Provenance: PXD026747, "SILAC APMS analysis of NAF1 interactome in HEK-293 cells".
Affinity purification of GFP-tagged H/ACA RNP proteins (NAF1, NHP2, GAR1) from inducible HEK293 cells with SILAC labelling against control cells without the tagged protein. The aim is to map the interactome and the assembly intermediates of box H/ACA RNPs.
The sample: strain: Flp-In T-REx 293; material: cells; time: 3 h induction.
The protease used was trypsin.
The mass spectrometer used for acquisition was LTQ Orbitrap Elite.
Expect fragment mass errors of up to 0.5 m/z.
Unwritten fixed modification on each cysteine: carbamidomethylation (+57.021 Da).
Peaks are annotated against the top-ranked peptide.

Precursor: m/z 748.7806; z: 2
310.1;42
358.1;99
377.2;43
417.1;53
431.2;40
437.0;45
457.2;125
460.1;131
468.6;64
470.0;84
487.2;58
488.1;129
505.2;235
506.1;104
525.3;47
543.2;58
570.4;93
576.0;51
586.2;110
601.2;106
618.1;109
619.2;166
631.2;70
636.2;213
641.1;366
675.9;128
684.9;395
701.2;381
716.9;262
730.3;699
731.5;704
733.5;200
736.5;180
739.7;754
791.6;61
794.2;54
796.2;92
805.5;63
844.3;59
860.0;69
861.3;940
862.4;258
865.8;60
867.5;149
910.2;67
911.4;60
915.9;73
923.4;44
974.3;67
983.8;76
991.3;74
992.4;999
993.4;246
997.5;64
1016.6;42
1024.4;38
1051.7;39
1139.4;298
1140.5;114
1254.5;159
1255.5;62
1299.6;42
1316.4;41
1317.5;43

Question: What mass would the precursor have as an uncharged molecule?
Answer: 1495.547 Da, obtained as 2 × (m/z − 1.00728).

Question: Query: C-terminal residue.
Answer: That is arginine (R).

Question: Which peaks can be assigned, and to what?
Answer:
* 310.1 = y2
* 358.1 = b4
* 431.2 = y6(2+)
* 457.2 = y3
* 487.2 = b5-H2O
* 488.1 = b5-NH3
* 505.2 = b5
* 506.1 = b5 M+1
* 570.4 = y8(2+)
* 586.2 = y4
* 618.1 = b6-H2O
* 619.2 = b6-NH3
* 636.2 = b6
* 675.9 = y10-H2O(2+)
* 684.9 = y10(2+)
* 701.2 = y5
* 739.7 = p-H2O(2+)
* 796.2 = b7
* 844.3 = y6-NH3
* 861.3 = y6
* 862.4 = y6 M+1
* 974.3 = y7-H2O
* 992.4 = y7
* 993.4 = y7 M+1
* 1139.4 = y8
* 1140.5 = y8 M+1
* 1254.5 = y9
* 1255.5 = y9 M+1
* 1316.4 = b11

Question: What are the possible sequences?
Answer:
#1 GANDFMCDEM[Oxidation]ER[Label:13C(6)] (0.99)

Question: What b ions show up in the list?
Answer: b4, b5, b6, b7 and b11.